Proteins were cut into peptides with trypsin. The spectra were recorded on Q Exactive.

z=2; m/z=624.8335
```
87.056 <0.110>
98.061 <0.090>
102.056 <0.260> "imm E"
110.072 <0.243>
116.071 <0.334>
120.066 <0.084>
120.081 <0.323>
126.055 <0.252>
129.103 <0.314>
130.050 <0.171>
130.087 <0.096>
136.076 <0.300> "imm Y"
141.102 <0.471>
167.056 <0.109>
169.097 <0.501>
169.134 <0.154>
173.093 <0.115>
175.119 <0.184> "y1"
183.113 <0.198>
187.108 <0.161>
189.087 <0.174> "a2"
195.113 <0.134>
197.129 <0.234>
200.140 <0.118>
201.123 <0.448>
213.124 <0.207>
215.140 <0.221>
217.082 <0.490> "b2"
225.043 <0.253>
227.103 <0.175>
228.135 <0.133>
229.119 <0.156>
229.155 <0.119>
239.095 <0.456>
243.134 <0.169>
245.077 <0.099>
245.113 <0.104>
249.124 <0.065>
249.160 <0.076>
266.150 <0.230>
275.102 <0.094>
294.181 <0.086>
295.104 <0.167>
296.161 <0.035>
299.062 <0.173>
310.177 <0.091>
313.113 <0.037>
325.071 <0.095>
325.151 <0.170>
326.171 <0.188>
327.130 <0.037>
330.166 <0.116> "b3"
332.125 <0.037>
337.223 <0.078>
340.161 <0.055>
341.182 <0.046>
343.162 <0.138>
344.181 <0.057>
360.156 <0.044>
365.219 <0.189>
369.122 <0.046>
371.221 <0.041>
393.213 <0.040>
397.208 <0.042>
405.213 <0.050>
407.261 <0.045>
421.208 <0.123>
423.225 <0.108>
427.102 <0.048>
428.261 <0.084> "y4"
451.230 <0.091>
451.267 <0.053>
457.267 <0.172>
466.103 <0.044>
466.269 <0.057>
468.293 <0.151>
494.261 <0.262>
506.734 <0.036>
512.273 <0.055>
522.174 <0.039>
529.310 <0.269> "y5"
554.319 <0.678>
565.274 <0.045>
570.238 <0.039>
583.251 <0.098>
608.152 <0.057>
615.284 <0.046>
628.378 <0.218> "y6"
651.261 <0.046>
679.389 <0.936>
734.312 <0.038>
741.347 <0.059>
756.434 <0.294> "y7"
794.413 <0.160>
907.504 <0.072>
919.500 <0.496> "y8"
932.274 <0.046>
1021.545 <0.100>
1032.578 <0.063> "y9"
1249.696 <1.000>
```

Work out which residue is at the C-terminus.
Arginine, symbol R.

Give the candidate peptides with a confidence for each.
SEIYQVTGPVR, firm

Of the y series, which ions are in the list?
y1, y4, y5, y6, y7, y8 and y9.

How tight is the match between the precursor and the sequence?
The calculated m/z comes out at 624.8328, for an error of +1.2 ppm.

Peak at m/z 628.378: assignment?
The peak at m/z 628.378 belongs to y6, i.e. the last 6 residues (VTGPVR), charge 1+.

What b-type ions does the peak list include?
b2 and b3.